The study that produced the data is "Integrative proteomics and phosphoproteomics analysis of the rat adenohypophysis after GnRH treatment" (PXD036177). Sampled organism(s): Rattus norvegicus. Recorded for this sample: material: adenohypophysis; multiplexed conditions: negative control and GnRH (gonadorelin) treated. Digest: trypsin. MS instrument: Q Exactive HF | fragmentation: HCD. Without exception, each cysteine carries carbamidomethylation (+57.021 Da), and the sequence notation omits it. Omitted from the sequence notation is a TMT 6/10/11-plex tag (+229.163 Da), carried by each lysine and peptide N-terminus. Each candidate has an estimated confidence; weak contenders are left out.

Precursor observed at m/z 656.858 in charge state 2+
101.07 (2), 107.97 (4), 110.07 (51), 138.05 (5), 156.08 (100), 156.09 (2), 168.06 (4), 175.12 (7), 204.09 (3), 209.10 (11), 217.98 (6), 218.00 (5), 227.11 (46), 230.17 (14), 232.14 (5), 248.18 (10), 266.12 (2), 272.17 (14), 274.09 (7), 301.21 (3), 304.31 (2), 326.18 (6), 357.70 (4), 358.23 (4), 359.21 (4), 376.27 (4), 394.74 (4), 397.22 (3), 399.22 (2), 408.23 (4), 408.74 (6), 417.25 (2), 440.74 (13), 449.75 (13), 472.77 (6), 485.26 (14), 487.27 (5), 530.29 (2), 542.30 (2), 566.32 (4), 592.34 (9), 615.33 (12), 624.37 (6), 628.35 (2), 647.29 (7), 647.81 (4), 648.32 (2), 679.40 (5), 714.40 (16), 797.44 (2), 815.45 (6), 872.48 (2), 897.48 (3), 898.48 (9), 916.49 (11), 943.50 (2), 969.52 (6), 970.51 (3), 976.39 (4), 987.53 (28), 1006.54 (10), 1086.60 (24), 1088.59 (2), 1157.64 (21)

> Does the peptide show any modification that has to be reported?
No modifications to list.

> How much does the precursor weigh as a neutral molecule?
Neutral mass = 2 × (m/z − 1.00728) = 1311.701 Da.

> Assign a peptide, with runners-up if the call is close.
1. QEQVTTAVAH (99%)

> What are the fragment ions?
y1: 156.08
imm(H): 110.07
y2: 227.11
b7: 987.53
b8: 1086.60
b9: 1157.64
b4: 714.40
intact tag: 230.17
b3: 615.33
b6: 916.49
y2-H2O: 209.10
b7-H2O: 969.52
b5: 815.45
y3: 326.18
b2: 487.27
b1: 358.23
b7-NH3: 970.51
y4: 397.22
b5-H2O: 797.44
imm(Q): 101.07